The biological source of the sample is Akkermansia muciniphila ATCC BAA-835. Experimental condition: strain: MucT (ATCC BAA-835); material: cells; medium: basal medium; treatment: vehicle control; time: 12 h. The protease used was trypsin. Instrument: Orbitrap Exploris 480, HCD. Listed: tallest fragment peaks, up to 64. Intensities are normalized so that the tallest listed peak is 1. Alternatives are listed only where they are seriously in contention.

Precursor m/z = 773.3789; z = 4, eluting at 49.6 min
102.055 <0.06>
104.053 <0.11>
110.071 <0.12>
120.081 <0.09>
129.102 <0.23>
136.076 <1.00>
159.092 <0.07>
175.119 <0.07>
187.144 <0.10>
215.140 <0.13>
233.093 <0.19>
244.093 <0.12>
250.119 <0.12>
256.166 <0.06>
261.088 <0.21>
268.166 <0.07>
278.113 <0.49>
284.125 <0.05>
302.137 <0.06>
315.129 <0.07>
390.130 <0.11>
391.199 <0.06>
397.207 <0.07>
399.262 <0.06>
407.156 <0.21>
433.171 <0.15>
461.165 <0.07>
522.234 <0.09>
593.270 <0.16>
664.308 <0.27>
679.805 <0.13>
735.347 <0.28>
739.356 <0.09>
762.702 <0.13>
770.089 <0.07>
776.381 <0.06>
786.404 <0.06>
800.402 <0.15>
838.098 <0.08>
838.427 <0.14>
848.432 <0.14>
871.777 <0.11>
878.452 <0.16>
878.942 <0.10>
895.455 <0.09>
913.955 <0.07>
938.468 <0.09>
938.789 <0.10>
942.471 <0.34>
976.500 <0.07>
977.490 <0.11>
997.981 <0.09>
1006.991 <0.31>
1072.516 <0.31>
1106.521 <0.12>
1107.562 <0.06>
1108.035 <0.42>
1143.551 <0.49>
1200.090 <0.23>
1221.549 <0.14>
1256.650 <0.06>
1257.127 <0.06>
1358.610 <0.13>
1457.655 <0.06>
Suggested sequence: YNEATLLAAMEGAGKLVHDEELAAAMSER (99%)
Mods: none; Chemical formula: C131H212N36O46S2; Calculated mass: 3089.4798 Da; Precursor mass error: +2.2 ppm; Share of listed intensity explained: 84%; Bonds covered: 24 of 28; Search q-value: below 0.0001; Taxon: Akkermansia muciniphila; Measured neutral mass: 3089.486 Da; Order not fixed by the main ion series: Y1-N2, G14-L16, S27-E28
Peaks accounted for: 102.055 (E immonium), 104.053 (M immonium), 110.071 (H immonium), 136.076 (Y immonium), 175.119 (y1), 187.144 (internal-TL-CO), 215.140 (internal-TL), 244.093 (internal-NE), 250.119 (a2), 256.166 (internal-LAA), 261.088 (b2-NH3), 278.113 (b2), 284.125 (internal-EAT-H2O), 302.137 (internal-EAT), 315.129 (internal-NEA), 390.130 (b3-NH3), 391.199 (y3), 399.262 (internal-ATLL), 407.156 (b3), 461.165 (b4-NH3), 522.234 (y4), 593.270 (y5), 664.308 (y6), 679.805 (y12 2+), 735.347 (y7), 762.702 (y22 3+), 800.402 (y23 3+), 838.098 (y24 3+), 838.427 (y24 3+ M+1), 848.432 (y8), 871.777 (y25 3+), 878.452 (y16 2+), 895.455 (y26 3+), 913.955 (y17 2+), 938.468 (y27 3+), 942.471 (y18 2+), 977.490 (y9), 997.981 (y19-H2O 2+), 1006.991 (y19 2+), 1072.516 (y20 2+), 1106.521 (y10), 1108.035 (y21 2+), 1143.551 (y22 2+), 1200.090 (y23 2+), 1221.549 (y11), 1256.650 (y24 2+), 1358.610 (y12), 1457.655 (y13)